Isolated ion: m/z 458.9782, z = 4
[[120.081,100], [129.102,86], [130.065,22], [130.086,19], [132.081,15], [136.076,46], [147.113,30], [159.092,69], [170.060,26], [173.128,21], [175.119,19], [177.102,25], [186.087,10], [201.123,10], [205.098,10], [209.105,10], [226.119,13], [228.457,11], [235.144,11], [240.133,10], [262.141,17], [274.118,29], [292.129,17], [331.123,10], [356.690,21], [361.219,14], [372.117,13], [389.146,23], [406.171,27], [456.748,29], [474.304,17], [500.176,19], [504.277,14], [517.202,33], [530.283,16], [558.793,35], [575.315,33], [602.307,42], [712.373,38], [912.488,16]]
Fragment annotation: {"147.113": "y1", "262.141": "y2", "504.277": "y4", "575.315": "y5", "712.373": "y6", "356.690": "y6++", "912.488": "y8", "456.748": "y8++", "530.283": "y9++", "558.793": "y10++", "602.307": "y11++", "274.118": "b2", "389.146": "b3", "517.202": "b4", "129.102": "y1-H2O", "130.086": "y1-NH3", "500.176": "b4-NH3", "173.128": "int. LS-CO", "177.102": "int. GF-CO", "186.087": "int. AN", "201.123": "int. LS", "205.098": "int. GF", "209.105": "int. HA", "292.129": "int. SGF", "331.123": "int. SDQ", "120.081": "F immonium", "159.092": "W immonium"}
Plausible peptides:
- WSDQLSGFSLHANKDK [very high, 99%]
Modifications: none; Precursor mass error: -0.9 ppm; Bond coverage: 12 of 15; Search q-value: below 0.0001

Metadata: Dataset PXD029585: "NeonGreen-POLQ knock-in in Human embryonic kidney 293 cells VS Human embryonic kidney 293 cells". The origin of the sample is Homo sapiens. Recorded for this sample: strain: HEK-293T; material: nuclear extract; extract: mNeonGreen-Trap immunoprecipitation. The digest was prepared with trypsin. Measured on Orbitrap Exploris 480 (HCD).